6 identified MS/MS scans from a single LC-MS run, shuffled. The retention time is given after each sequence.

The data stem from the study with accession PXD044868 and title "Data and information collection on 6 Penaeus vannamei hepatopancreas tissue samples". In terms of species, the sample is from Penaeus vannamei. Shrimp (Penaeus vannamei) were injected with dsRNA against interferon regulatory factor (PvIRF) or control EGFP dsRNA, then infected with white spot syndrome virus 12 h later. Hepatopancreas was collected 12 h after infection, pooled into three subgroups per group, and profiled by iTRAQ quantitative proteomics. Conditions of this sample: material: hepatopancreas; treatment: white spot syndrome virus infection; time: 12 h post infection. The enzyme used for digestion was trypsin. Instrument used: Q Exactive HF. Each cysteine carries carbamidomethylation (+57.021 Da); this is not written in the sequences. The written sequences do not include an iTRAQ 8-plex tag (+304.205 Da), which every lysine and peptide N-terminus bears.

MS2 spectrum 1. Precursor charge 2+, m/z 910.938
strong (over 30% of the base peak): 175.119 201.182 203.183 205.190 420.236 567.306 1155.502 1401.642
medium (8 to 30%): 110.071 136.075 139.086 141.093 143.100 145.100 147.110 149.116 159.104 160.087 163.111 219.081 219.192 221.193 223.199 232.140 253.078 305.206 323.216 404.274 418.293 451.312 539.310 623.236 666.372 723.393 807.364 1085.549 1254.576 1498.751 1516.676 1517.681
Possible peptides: {"DFVGSGFAIGACCR": 0.99}
Peak annotations: {"175.119": "y1", "420.236": "b1", "539.310": "a2", "567.306": "b2", "623.236": "y5", "666.372": "b3", "723.393": "b4", "807.364": "y7", "1085.549": "b8", "1155.502": "y11", "1254.576": "y12", "1401.642": "y13"}
Eluted at 43.5 min

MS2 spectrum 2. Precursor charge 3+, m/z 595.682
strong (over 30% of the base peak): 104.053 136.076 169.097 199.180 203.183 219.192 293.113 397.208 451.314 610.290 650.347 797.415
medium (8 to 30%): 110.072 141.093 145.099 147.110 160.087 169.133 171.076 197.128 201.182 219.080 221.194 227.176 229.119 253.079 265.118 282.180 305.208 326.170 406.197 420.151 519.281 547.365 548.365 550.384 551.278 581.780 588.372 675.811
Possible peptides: {"MDVFPVEIVK": 0.98}
Peak annotations: {"104.053": "M immonium", "326.170": "internal PVE", "451.314": "y1", "550.384": "y2", "551.278": "b2", "650.347": "b3", "797.415": "b4"}
Eluted at 52.3 min

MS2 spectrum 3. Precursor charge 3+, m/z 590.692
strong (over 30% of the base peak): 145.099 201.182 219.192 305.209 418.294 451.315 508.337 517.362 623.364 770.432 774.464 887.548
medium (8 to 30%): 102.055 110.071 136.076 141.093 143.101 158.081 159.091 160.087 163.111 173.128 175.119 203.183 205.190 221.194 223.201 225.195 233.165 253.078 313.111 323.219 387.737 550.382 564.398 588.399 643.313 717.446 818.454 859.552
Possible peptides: {"LVAEGLLFDGK": 0.99}
Peak annotations: {"102.055": "E immonium", "305.209": "whole tag", "418.294": "b1", "451.315": "y1", "508.337": "y2", "517.362": "b2", "588.399": "b3", "623.364": "y3", "717.446": "b4", "770.432": "y4", "774.464": "b5", "859.552": "a6", "887.548": "b6"}
Eluted at 52.9 min

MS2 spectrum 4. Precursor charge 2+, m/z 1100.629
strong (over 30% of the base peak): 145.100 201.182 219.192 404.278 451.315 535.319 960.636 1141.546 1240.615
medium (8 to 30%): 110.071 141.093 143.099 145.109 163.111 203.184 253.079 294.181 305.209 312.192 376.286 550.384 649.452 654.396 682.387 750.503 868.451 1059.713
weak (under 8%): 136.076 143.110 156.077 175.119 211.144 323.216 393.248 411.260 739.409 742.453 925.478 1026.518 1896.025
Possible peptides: {"VMFGEGTDVPLTVVK": 0.99}
Peak annotations: {"211.144": "internal PL", "294.181": "internal PLT-18", "305.209": "whole tag", "312.192": "internal PLT", "376.286": "a1", "404.278": "b1", "411.260": "internal VPLT", "451.315": "y1", "535.319": "b2", "550.384": "y2", "649.452": "y3", "654.396": "a3", "682.387": "b3", "739.409": "b4", "750.503": "y4", "868.451": "b5", "925.478": "b6", "960.636": "y6", "1026.518": "b7", "1059.713": "y7", "1141.546": "b8", "1240.615": "b9"}
Eluted at 49.9 min

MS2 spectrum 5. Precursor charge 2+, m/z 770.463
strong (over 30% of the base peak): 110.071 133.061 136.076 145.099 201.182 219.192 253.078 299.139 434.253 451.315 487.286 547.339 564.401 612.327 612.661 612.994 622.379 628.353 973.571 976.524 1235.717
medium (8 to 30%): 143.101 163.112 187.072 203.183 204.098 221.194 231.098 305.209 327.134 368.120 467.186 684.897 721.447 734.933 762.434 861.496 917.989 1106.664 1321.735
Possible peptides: {"ELSQVDLK": 0.99}
Peak annotations: {"434.253": "b1", "451.315": "y1", "547.339": "b2", "564.401": "y2", "762.434": "b4", "861.496": "b5", "976.524": "b6", "1106.664": "y7"}
Eluted at 35.7 min

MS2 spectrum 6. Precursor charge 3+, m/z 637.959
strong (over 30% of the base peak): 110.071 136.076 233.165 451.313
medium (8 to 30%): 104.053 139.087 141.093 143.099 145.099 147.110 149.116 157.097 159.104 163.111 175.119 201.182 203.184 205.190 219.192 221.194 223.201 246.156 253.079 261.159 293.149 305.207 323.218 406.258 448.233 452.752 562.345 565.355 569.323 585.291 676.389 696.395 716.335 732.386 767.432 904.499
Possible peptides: {"TYYYADDMHLCR": 0.99}
Peak annotations: {"104.053": "M immonium", "110.071": "H immonium", "136.076": "Y immonium", "175.119": "y1", "293.149": "y4^2", "406.258": "b1", "448.233": "y3", "569.323": "b2", "585.291": "y4", "716.335": "y5", "732.386": "b3"}
Eluted at 36.2 min